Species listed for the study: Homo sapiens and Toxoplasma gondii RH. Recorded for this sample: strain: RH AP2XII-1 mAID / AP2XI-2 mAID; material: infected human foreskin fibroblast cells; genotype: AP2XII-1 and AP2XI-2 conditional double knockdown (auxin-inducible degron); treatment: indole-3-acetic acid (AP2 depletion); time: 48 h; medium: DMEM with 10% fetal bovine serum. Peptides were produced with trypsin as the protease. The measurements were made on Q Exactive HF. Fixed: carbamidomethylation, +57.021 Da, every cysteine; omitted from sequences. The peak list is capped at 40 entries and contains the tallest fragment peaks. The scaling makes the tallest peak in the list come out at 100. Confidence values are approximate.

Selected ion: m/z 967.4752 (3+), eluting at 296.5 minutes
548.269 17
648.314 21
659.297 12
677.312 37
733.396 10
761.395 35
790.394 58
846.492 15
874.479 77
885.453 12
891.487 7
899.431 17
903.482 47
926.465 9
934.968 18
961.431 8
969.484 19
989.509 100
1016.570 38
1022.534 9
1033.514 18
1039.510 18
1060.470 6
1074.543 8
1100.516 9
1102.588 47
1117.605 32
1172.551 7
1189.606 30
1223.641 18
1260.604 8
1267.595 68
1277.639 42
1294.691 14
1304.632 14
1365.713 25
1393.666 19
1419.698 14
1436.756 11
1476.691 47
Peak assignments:
989.509,b8
874.479,b7
790.394,y7
1476.691,b13
903.482,y8
1102.588,b9
1277.639,y11
1016.570,y9
677.312,y6
761.395,b6
1117.605,y10
1189.606,b10
648.314,b5
548.269,y5
1304.632,b11
1419.698,b12
659.297,y6-H2O
885.453,y8-H2O
733.396,a6
1260.604,y11-NH3
Potential peptides:
1) RSEFQLIDLSDDGFCTLLLENGETK [99%]
Modifications: only the fixed ones
Calculated monoisotopic mass: 2899.3910 Da
Error: +4.4 ppm
Share of listed intensity explained: 68%
Bonds covered: 16 of 24
Source protein: Eukaryotic translation initiation factor 5A (BN1205_000540, A0A0F7V824)
Location: 88-112
Protein's organism: Toxoplasma gondii
Neutral mass: 2899.404 Da